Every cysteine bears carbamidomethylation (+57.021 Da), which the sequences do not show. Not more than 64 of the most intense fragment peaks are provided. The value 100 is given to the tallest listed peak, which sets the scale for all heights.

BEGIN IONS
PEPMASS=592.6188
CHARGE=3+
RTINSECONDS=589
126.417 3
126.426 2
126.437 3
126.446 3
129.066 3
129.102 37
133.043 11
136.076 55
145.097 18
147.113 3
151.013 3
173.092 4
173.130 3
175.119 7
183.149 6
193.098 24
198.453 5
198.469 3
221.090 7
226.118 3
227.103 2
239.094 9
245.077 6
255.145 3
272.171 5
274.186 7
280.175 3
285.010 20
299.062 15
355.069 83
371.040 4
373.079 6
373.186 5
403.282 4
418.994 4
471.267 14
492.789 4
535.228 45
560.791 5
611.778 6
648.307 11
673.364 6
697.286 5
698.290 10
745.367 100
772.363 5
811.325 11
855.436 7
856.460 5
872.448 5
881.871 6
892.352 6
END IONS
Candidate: KLKEDEQCPICAER
Confidence in the match: high
Other contenders: nothing close
Modified residues: only the fixed ones | Formula: C72H122N22O26S2 | Monoisotopic mass: 1774.8342 Da | Mass error: +0.2 ppm | Matched intensity: 29% | Bond coverage: 4 of 13 | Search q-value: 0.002 | Protein match: RING-type domain-containing protein (SMACR_03886, A0A8S8ZMA0) | Residues: 124-137 | Protein's organism: Sordaria macrospora | Precursor neutral mass: 1774.835 Da
Ion assignments:
133.043  Imm-C(cam)
175.119  y1
373.186  y6²⁺
535.228  y4
648.307  y5
745.367  y6

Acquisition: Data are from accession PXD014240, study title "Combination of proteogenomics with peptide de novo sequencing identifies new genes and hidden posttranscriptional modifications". Taxonomy: Sordaria macrospora. The sample: strain: R19027 (wild type); genotype: wild type; genome: PRJNA391581; material: mycelium; time: 7 days; medium: BMM liquid medium; method: trypsin digestion, pH 8. Digestion protease: trypsin.